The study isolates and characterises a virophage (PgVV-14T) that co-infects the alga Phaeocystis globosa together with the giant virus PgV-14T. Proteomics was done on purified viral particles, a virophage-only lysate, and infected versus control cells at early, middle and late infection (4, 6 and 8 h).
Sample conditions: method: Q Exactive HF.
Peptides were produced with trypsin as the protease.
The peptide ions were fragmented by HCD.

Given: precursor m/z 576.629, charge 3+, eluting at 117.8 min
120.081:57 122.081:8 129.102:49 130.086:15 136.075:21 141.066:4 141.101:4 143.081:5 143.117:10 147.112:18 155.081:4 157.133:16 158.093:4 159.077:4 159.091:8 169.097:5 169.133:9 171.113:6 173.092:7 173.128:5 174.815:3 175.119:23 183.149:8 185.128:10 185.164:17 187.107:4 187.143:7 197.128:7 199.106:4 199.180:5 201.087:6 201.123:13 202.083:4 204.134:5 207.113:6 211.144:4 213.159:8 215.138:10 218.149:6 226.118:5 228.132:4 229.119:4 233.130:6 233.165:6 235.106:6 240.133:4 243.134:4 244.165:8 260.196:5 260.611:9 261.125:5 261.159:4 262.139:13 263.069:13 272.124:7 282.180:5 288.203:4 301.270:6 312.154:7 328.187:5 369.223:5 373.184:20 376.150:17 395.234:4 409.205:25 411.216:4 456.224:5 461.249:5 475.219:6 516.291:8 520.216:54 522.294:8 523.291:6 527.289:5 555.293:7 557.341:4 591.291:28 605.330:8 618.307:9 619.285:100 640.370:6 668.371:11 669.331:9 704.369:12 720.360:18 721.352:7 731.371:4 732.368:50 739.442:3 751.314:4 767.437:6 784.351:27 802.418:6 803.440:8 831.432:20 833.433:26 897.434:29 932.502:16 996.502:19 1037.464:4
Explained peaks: 147.112 [y1], 262.139 [y2], 409.205 [y3], 522.294 [y4], 669.331 [y5], 784.351 [y6], 897.434 [y7], 996.502 [y8], 555.293 [y9++], 373.184 [b3], 520.216 [b4], 260.611 [b4++], 619.285 [b5], 732.368 [b6], 831.432 [b7], 129.102 [y1-H2O], 130.086 [y1-NH3], 605.330 [y5-CH4SO], 833.433 [y7-CH4SO], 932.502 [y8-CH4SO], 668.371 [b6-CH4SO], 767.437 [b7-CH4SO], 591.291 [a5], 704.369 [a6], 803.440 [a7], 185.164 [int(VL-CO)], 201.123 [int(ID-CO)], 213.159 [int(VL)], 229.119 [int(ID)], 233.130 [int(M[Oxidation]I-CO)], 233.165 [int(IF-CO)], 261.125 [int(M[Oxidation]I)], 261.159 [int(IF)], 263.069 [int(DM[Oxidation])], 328.187 [int(VID)], 376.150 [int(IDM[Oxidation])], 475.219 [int(DM[Oxidation]VL)], 120.081 [imm F]
Ranking:
  RTDM[Oxidation]VLVIDM[Oxidation]IFDK 99%
Modified residues: oxidation on M4 and oxidation on M10
Molecular formula: C75H126N18O24S2
Calculated mass: 1726.8634 Da
Explained intensity: 65%
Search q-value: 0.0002
Order taken from the database: R1-D3